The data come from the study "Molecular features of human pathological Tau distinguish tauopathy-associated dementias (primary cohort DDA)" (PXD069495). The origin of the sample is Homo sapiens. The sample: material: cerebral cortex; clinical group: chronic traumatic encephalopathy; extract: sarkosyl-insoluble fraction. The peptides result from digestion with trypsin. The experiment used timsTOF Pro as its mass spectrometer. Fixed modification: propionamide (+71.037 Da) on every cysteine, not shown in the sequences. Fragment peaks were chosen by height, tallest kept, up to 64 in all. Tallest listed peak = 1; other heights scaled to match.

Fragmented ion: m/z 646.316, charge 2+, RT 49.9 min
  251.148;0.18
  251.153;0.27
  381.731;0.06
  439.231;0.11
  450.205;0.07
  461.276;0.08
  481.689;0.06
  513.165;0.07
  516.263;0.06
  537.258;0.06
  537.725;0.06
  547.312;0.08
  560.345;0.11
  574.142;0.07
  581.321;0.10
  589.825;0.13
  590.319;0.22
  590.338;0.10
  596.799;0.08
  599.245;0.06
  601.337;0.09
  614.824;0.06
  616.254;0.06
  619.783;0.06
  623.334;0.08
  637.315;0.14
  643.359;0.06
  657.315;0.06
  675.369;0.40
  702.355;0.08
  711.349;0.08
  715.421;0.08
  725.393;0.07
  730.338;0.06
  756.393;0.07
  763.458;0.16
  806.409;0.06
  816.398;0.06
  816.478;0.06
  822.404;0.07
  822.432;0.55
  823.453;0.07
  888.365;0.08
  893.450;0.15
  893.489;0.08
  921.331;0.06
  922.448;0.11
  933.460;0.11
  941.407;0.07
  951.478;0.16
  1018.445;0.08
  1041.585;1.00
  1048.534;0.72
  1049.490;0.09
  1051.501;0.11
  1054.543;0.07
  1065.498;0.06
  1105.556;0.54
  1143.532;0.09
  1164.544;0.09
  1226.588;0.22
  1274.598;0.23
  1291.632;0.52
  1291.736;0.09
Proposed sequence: GEGPEFDVNLSK
ID confidence: secure
Also possible: none in contention
Modified residues: none
Formula: C56H86N14O21
Calculated mass: 1290.6092 Da
Intensity explained: 32%
Bonds covered: 7 of 11
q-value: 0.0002
Species: Homo sapiens
Precursor neutral mass: 1290.617 Da
What each peak is:
  251.148;0.18 unknown
  251.153;0.27 unknown
  381.731;0.06 unknown
  439.231;0.11 unknown
  450.205;0.07 unknown
  461.276;0.08 y4
  481.689;0.06 unknown
  513.165;0.07 unknown
  516.263;0.06 y9-NH3++
  537.258;0.06 unknown
  537.725;0.06 unknown
  547.312;0.08 unknown
  560.345;0.11 y5
  574.142;0.07 unknown
  581.321;0.10 unknown
  589.825;0.13 unknown
  590.319;0.22 unknown
  590.338;0.10 unknown
  596.799;0.08 unknown
  599.245;0.06 b6-H2O
  601.337;0.09 unknown
  614.824;0.06 unknown
  616.254;0.06 unknown
  619.783;0.06 unknown
  623.334;0.08 unknown
  637.315;0.14 p-H2O++
  643.359;0.06 unknown
  657.315;0.06 unknown
  675.369;0.40 y6
  702.355;0.08 unknown
  711.349;0.08 unknown
  715.421;0.08 unknown
  725.393;0.07 unknown
  730.338;0.06 unknown
  756.393;0.07 unknown
  763.458;0.16 unknown
  806.409;0.06 unknown
  816.398;0.06 unknown
  816.478;0.06 unknown
  822.404;0.07 unknown
  822.432;0.55 y7
  823.453;0.07 unknown
  888.365;0.08 unknown
  893.450;0.15 unknown
  893.489;0.08 unknown
  921.331;0.06 unknown
  922.448;0.11 unknown
  933.460;0.11 y8-H2O
  941.407;0.07 unknown
  951.478;0.16 y8
  1018.445;0.08 unknown
  1041.585;1.00 unknown
  1048.534;0.72 y9
  1049.490;0.09 unknown
  1051.501;0.11 unknown
  1054.543;0.07 unknown
  1065.498;0.06 unknown
  1105.556;0.54 y10
  1143.532;0.09 unknown
  1164.544;0.09 unknown
  1226.588;0.22 unknown
  1274.598;0.23 unknown
  1291.632;0.52 unknown
  1291.736;0.09 unknown